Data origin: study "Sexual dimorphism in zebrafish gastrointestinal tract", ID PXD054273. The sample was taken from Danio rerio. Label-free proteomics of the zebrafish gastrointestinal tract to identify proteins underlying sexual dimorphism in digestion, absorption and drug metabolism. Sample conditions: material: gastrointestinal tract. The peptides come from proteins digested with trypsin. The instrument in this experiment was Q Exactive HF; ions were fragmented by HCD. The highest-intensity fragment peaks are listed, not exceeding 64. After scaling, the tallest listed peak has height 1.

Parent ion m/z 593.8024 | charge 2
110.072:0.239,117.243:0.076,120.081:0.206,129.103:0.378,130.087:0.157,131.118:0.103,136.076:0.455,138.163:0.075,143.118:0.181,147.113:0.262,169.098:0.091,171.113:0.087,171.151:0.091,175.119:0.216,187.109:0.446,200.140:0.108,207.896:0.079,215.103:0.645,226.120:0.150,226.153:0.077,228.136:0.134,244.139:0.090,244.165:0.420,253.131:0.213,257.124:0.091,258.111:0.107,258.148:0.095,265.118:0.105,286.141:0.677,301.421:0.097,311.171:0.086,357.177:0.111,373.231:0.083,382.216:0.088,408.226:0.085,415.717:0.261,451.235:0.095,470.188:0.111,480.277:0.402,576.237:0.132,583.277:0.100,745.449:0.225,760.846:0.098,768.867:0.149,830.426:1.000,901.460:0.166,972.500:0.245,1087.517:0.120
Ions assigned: {"147.113": "y1+ +K", "830.426": "y7+", "415.717": "y7++", "901.460": "y8+ +A", "451.235": "y8++", "972.500": "y9+ +A", "1087.517": "y10+ +D", "215.103": "b2+ +VD", "286.141": "b3+ +A", "357.177": "b4+ +A", "129.103": "y1-H2O+", "130.087": "y1-NH3+", "187.109": "a2+", "258.148": "a3+", "169.098": "internal-AP", "226.120": "internal-PQ", "258.111": "internal-QE", "470.188": "internal-PQED", "583.277": "internal-PQEDL"}
Proposed sequence: VDAAPQEDLTK (confident, 99%)
Modifications: none
Chemical formula: C50H83N13O20
Error: +2.1 ppm
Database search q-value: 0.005
Measured neutral mass: 1185.590 Da